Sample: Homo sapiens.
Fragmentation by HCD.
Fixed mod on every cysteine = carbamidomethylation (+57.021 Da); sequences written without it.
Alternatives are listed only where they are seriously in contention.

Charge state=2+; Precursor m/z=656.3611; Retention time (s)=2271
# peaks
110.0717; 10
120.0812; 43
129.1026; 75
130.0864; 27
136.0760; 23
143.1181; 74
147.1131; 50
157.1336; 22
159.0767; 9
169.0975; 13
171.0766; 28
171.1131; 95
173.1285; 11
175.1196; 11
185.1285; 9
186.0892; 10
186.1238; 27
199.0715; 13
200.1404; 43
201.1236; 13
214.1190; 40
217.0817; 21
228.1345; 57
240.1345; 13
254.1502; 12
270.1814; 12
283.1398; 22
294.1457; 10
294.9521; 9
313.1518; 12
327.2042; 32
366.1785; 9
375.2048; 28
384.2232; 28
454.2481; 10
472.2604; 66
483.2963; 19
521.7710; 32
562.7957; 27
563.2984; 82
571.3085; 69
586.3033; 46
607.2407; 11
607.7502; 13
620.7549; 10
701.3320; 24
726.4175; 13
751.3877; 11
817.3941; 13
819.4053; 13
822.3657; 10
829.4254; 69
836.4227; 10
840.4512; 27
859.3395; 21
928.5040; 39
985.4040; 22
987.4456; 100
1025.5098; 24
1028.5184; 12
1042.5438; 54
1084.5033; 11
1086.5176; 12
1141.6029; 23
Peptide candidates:
1) AVVNVKDNPPMK - 0.99
PTMs: none; Calculated mass: 1310.7017 Da; Backbone bonds with an ion: 9 of 11; From protein: Exocyst complex component 8 (EXOC8, Q8IYI6); Organism: Homo sapiens; Precursor neutral mass: 1310.708 Da; Residues the ladder does not order: A1-V2, P10-M11
Annotated peaks:
y1 147.11
y3 375.20
y4 472.26
y5 586.30
y6 701.33
y7 829.43
y8 928.50
y9 1042.54
y9²⁺ 521.77
y10 1141.60
y10²⁺ 571.31
b2 171.11
b3 270.18
b4 384.22
b5 483.30
b7 726.42
b8 840.45
y1-H2O 129.10
y1-NH3 130.09
y4-H2O 454.25
y9-NH3 1025.51
y10-NH3²⁺ 562.80
a2 143.12
int(VN-CO) 186.12
int(VN) 214.12